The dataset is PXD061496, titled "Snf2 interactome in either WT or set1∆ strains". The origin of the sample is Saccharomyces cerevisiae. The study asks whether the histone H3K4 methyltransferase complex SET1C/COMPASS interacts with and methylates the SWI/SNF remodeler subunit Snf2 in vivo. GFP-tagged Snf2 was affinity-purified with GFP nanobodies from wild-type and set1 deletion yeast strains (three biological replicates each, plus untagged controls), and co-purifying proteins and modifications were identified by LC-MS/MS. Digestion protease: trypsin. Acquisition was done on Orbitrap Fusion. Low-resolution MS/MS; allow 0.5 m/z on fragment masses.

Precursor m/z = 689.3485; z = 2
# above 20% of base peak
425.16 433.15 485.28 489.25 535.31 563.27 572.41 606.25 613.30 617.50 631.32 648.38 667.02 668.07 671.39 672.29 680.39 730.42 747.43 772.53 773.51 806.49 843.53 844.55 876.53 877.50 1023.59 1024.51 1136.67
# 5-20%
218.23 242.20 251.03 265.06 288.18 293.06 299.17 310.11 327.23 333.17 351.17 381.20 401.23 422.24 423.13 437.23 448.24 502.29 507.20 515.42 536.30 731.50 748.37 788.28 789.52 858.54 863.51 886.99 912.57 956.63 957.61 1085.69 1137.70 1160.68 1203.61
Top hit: [Carbamidomethyl]-SPIFEVLSDDAK (prob. 75%)
Measured neutral mass: 1376.682 Da
Annotated peaks: {"535.31": "y5", "1023.59": "y9", "843.53": "b7", "876.53": "y8", "648.38": "y6", "747.43": "y7", "680.39": "parent-H2O^2+", "730.42": "b6", "631.32": "b5", "617.50": "y11^2+", "613.30": "b5-H2O", "1024.51": "y9 iso1", "1136.67": "y10", "877.50": "y8 iso1", "485.28": "b4-NH3", "844.55": "b7 iso1", "748.37": "y7 iso1", "1137.70": "y10 iso1", "448.24": "y4", "536.30": "y5 iso1", "502.29": "b4", "731.50": "b6 iso1", "858.54": "y8-H2O", "242.20": "b2", "1160.68": "b10", "218.23": "y2", "327.23": "a3", "333.17": "y3", "912.57": "b8-H2O", "1203.61": "a11"}